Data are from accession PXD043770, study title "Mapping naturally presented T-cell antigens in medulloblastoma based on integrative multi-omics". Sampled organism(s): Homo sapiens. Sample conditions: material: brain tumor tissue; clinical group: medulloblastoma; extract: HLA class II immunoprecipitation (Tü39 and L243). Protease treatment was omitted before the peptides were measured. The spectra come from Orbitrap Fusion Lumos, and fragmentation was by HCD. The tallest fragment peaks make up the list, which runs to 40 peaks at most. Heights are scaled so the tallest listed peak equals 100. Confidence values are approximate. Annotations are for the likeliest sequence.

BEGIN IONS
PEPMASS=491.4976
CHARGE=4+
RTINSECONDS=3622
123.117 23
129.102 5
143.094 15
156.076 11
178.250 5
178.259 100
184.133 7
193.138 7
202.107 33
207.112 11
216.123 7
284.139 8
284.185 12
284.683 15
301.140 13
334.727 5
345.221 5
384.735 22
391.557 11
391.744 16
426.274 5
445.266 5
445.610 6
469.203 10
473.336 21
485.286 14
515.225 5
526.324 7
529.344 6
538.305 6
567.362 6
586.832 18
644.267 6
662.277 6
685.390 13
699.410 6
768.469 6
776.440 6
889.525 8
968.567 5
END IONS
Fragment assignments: 156.076 (y1) | 776.440 (y6) | 889.525 (y7) | 445.266 (y7^2) | 538.305 (y8^2) | 586.832 (y9^2) | 391.557 (y9^3) | 662.277 (b6) | 515.225 (b5-H2O) | 644.267 (b6-H2O)
Suggested sequence: NPSFSEEPWLEIKHLH
Posterior probability: 0.90
Lower-ranked matches: none
Modified residues: none
Chemical formula: C91H131N23O26
Precursor mass error: -1.2 ppm
Matched intensity: 16%
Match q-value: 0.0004
Protein: Nesprin-2 (SYNE2, Q8WXH0)